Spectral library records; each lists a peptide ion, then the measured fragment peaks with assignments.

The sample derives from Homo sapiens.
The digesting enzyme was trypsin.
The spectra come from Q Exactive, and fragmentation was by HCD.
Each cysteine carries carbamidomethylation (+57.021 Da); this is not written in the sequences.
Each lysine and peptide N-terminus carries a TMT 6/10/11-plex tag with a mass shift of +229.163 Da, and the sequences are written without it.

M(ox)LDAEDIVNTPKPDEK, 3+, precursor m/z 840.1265
"818.795","1000" [prec-64(3+)]
"230.170","817" [intact tag]
"717.397","484" [y4]
"856.423","398" [b6-64]
"586.358","369" [y6(2+)]
"505.318","364" [y2]
"1149.125","319"
"376.275","298" [y1]
"541.318","291" [b3-64]
"1171.710","266" [y6]
"110.071","186"
"969.505","182" [b7-64]
"813.490","176"
"920.415","168" [b6]
"1014.577","166"
"869.494","144"
"1181.623","120"
"809.426","119"
"176.159","114"
"1068.577","114" [b8-64]
"700.420","109"
"636.883","109" [y7(2+)]
"1140.616","107"
"812.789","105"
"1063.528","96" [b15-17(2+)]
"799.976","94" [y10(2+)]
"957.533","93" [y13(2+)]
"818.472","86"
"386.258","86"
"795.763","85"
"343.253","84"
"795.438","82"
"158.137","81"
"581.825","81"
"188.159","78"
"1386.797","77" [y8]
"741.391","76"
"313.208","75"
"975.532","74"
"1033.515","73" [b7]
"1523.804","71"
"948.504","70"
"693.904","68" [y8(2+)]
"834.458","67" [prec-17(3+)]
"1283.657","67"
"605.317","61" [b3]
"1181.120","60"
"813.780","60"
"372.282","60"
"601.351","60"
"804.115","58"
"667.399","57" [internal PKPD]
"1071.594","56" [y15(2+)]
"1521.812","56"
"377.204","56" [b1]
"950.572","55"
"796.109","55"
"1140.125","54"
"1522.788","54"
"175.119","53"
"807.438","52"
"1272.767","51" [y7]
"631.362","51"
"1229.679","49"
Certainty: 0.99